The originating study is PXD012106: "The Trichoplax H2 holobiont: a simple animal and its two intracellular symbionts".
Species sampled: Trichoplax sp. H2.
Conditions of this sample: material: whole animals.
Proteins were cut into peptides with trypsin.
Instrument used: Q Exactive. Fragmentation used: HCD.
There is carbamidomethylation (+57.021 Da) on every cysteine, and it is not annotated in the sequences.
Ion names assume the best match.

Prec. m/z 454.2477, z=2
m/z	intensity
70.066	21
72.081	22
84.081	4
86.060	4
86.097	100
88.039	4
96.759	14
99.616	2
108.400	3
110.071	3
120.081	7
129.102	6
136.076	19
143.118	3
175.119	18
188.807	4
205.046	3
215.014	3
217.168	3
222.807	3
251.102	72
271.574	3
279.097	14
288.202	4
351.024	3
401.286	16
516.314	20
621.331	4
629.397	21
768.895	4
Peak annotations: 86.097 (L/I immonium), 88.039 (a1), 136.076 (Y immonium), 175.119 (y1), 251.102 (a2), 279.097 (b2), 288.202 (y2), 401.286 (y3), 516.314 (y4), 629.397 (y5)
Proposed sequence: DYLDLLR (confidence 0.95)
Mods: none
Share of listed intensity explained: 71%